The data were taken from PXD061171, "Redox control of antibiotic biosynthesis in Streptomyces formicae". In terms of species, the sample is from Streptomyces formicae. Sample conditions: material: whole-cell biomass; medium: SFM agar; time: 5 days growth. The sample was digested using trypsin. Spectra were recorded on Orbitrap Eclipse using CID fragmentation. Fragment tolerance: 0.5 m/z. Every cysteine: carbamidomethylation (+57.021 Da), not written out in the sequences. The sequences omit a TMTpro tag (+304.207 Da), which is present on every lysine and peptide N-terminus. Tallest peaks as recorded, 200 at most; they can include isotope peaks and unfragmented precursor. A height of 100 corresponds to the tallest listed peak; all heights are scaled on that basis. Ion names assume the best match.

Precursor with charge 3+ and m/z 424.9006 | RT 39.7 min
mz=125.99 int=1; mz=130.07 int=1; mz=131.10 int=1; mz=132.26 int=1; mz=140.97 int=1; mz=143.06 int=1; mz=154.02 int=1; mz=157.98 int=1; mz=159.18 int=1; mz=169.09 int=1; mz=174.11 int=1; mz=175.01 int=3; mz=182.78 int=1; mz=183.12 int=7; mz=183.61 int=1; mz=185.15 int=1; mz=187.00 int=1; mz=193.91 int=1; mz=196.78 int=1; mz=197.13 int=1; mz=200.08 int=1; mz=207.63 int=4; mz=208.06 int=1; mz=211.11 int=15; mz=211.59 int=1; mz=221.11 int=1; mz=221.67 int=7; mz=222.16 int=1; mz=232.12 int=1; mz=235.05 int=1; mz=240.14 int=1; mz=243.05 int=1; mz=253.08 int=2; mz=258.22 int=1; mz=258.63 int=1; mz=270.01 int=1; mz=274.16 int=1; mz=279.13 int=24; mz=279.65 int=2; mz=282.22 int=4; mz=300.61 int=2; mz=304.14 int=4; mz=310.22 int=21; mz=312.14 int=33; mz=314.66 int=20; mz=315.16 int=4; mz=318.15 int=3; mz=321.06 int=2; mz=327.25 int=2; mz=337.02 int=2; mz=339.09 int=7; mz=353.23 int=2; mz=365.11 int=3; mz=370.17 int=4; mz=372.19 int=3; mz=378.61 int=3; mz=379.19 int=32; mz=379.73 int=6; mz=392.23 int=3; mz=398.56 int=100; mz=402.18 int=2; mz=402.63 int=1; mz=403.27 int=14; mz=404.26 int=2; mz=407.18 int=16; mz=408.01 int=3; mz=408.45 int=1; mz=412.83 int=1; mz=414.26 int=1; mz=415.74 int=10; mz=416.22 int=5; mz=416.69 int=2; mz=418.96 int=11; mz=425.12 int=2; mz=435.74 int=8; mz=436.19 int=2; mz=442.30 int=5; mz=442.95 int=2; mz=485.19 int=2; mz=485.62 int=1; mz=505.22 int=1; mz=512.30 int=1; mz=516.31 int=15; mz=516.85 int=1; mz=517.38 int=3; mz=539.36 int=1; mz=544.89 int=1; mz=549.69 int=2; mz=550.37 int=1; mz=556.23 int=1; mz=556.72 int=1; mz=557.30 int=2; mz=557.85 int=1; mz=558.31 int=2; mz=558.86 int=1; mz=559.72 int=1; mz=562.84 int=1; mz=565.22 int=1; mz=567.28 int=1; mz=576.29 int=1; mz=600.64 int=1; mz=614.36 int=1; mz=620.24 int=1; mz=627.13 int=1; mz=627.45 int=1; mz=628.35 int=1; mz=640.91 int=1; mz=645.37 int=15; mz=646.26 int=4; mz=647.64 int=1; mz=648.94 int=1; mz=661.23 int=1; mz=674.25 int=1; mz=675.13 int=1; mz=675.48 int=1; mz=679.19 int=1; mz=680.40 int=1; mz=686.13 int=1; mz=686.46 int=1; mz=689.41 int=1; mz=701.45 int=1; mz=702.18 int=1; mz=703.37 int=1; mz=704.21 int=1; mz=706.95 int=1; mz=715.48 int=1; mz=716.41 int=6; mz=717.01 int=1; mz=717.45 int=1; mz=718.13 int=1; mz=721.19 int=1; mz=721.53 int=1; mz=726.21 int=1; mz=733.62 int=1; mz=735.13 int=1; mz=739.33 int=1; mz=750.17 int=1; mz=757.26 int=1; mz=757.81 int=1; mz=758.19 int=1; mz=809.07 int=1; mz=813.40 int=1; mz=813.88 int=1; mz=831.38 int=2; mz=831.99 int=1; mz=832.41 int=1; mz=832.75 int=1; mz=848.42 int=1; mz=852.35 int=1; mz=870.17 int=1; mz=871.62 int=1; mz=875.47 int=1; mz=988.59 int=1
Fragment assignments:
- y1 +R, 175.01
- y2 +E, 304.14
- y3 +V, 403.27
- y4 +L, 516.31
- y5 +E, 645.37
- y6 +A, 716.41
- y7++ +D, 416.22
- b1 +H, 442.30
- b1++, 221.67
- b2 +D, 557.30
- b2++, 279.13
- b4++ +AE, 379.19
- b5++ +L, 435.74
- y7-H2O++, 407.18
- b4-H2O++, 370.17
- precursor-H2O+++, 418.96
- y3 isotope, 404.26
- y5 isotope, 646.26
Ranked matches:
1) HDAELVER | very strong
Formula: C48[13C]7H90N14[15N]2O18
Precursor mass error: +0.4 ppm
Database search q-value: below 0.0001
Protein match: DUF3097 domain-containing protein (KY5_2672, A0A291Q7C9)
Position in protein: 123-130
Organism: Streptomyces formicae
Stretches of unproven order: none